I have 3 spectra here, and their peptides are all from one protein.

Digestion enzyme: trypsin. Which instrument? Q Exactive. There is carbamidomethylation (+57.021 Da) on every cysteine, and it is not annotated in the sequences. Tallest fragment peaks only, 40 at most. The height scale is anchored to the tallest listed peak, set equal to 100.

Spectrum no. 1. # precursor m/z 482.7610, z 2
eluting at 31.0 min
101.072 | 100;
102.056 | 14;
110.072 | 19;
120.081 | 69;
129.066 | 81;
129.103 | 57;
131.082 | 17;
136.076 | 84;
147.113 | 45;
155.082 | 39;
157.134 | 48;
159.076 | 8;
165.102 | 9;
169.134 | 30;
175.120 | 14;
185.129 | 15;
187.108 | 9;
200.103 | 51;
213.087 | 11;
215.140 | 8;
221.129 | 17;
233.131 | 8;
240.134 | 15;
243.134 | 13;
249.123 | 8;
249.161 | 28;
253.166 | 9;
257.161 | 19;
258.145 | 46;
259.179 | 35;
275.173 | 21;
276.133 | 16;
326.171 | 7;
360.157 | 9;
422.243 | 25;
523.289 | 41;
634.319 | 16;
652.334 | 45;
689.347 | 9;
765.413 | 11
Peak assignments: 147.11 y(1) +K; 275.17 y(2) +Q; 422.24 y(3) +F; 523.29 y(4) +T; 652.33 y(5) +E; 765.41 y(6) +L; 129.07 b(2) +GA; 200.10 b(3) +A; 129.10 y(1)-18; 257.16 y(2)-18; 258.15 y(2)-17; 634.32 y(5)-18; 101.07 a(2); 157.13 internal-AL-28; 185.13 internal-AL; 215.14 internal-LE-28; 221.13 internal-TF-28; 243.13 internal-LE; 249.12 internal-TF; 276.13 internal-FQ; 102.06 immonium E; 120.08 immonium F
Proposed peptides:
1) GAALETFQK: 99%

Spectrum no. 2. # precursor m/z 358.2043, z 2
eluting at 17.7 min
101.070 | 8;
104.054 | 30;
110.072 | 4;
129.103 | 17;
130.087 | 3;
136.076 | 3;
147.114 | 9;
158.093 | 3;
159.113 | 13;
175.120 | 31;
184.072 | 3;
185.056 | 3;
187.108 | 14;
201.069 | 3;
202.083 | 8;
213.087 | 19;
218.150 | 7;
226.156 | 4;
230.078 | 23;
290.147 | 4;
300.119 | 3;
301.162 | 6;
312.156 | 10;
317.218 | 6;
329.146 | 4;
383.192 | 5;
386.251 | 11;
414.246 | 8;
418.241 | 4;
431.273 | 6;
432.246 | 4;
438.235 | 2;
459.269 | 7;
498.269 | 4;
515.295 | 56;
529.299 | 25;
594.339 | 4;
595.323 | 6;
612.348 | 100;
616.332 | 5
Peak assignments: 147.11 y(1) +K; 218.15 y(2) +A; 317.22 y(3) +V; 432.25 y(4) +D; 529.30 y(5) +P; 616.33 y(6) +S; 187.11 b(2) +VS; 129.10 y(1)-18; 130.09 y(1)-17; 159.11 a(2)
Proposed peptides:
1) VSPDVAK: 99%

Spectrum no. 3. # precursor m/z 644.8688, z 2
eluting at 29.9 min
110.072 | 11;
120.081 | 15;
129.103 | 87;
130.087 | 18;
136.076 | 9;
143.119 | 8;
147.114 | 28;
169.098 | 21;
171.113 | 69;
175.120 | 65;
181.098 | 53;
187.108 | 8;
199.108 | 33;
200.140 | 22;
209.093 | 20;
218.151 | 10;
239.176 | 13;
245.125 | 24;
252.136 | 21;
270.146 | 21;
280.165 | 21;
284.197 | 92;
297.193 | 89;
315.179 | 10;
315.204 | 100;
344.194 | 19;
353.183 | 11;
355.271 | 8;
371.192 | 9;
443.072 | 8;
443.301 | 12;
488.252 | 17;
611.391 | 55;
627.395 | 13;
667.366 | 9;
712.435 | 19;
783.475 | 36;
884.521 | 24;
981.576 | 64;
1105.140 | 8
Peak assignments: 147.11 y(1) +K; 218.15 y(2) +A; 315.20 y(3) +P; 443.30 y(4) +K; 611.39 y(6) +PA; 712.44 y(7) +T; 783.48 y(8) +A; 884.52 y(9) +T; 981.58 y(10) +P; 209.09 b(2) +(pyro)-QP; 129.10 y(1)-18; 130.09 y(1)-17; 200.14 y(2)-18; 297.19 y(3)-18; 488.25 b(5)-18; 181.10 a(2); 280.17 a(3); 169.10 internal-PA; 171.11 internal-PT-28; 199.11 internal-PT; 252.14 internal-PTA-18; 270.15 internal-PTA; 371.19 internal-PTAT
Proposed peptides:
1) (pyro)-QPVPTATPAKPAK: 99%

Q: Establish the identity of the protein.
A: SPOR domain-containing protein (HMPREF9195_01960, A0AA87NPV5, Treponema medium).

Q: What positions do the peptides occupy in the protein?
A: VSPDVAK (80-86), QPVPTATPAKPAK (123-135), GAALETFQK (451-459).

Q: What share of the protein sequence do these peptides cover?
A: 29 of 471 residues, which is 6%.